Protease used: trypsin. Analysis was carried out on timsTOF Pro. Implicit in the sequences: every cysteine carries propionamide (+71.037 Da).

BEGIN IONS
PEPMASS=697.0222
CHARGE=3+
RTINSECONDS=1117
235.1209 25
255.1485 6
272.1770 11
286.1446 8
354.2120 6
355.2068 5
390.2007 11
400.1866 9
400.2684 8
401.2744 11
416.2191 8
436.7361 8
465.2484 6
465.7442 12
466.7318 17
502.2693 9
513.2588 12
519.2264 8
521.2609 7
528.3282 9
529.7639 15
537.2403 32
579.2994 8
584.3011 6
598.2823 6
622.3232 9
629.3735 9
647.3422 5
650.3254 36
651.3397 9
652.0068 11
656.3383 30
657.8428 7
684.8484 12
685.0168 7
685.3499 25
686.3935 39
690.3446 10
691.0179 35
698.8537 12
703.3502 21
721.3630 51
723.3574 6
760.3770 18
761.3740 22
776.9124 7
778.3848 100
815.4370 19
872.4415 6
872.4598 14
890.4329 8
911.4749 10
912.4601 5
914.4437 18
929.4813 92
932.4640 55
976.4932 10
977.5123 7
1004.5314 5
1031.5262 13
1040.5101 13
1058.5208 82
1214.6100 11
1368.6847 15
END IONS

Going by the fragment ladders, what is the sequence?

A precursor at m/z 697.0222 with charge 3+ means a neutral mass of 2088.045 Da.

y-ion series, C-terminus onward, starting at 19.018 (water plus a proton):
y2 272.1770: +253.1592 = possibly P + R (order not shown)
y3 400.2684: +128.0914 = K
y4 528.3282: +128.0598 = Q
y5 629.3735: +101.0453 = T
y6 686.3935: +57.0200 = G
y7 815.4370: +129.0435 = E
y8 872.4598: +57.0228 = G
y9 929.4813: +57.0215 = G
y10 1058.5208: +129.0395 = E
y ion 1214.6100: +156.0892 = possibly R, or G + V (order not shown)
y ion 1368.6847: +154.0747 = possibly G + P (order not shown)
From the last y ion up to MH+: 720.37 = a gap, not read here

b ladder, starting at 1.007 for a proton, read from the N-terminus:
b2 235.1209: +234.1136 = possibly A + Y, or F + S, or H + P (order not shown)
b ion 537.2403: +302.1194 = possibly C(+71.04) + Q (order not shown)
b ion 650.3254: +113.0851 = L/I
b ion 721.3630: +71.0376 = A
b ion 778.3848: +57.0218 = G
b ion 932.4640: +154.0792 = possibly G + P (order not shown)
b ion 1031.5262: +99.0622 = V

b 778.3848 plus y 1214.6100 differs from the neutral mass plus two protons by 97.06 = P
b 932.4640 plus y 1214.6100 differs from the neutral mass plus two protons by 57.01 = G

Sequence with mass gaps: [234.1136][302.1194]LAGPGVEGGEGTQK[253.1592]. Leu and Ile weigh the same, so both are written L.

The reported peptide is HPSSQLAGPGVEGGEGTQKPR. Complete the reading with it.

- HP: calculated 234.112, observed 234.1136
- SSQ: calculated 302.123, observed 302.1194
- PR: calculated 253.154, observed 253.1592
The whole peptide comes to 2088.035 Da, against 2088.045 measured.

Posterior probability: 0.99
Ion assignments: 778.3848 -> b8, 929.4813 -> y9, 1058.5208 -> y10, 932.4640 -> b10, 721.3630 -> b7, 686.3935 -> y6, 650.3254 -> b6, 691.0179 -> precursor-H2O+++, 537.2403 -> b5, 656.3383 -> y13++, 235.1209 -> b2, 703.3502 -> b7-H2O, 815.4370 -> y7, 914.4437 -> b10-H2O, 760.3770 -> b8-H2O, 466.7318 -> b10++, 1368.6847 -> y14, 529.7639 -> y10++, 872.4598 -> y8, 1040.5101 -> y10-H2O, 1031.5262 -> b11, 684.8484 -> y14++, 1214.6100 -> y12, 272.1770 -> y2, 911.4749 -> y9-H2O, 976.4932 -> y20++, 629.3735 -> y5, 528.3282 -> y4, 579.2994 -> y11++, 436.7361 -> y8++, 400.2684 -> y3, 519.2264 -> b5-H2O, 776.9124 -> y16++, 521.2609 -> y10-NH3++, 584.3011 -> PSSQLA internal, 354.2120 -> QKP internal, 255.1485 -> y2-NH3, 465.2484 -> y9++, 647.3422 -> y13-H2O++, 912.4601 -> y9-NH3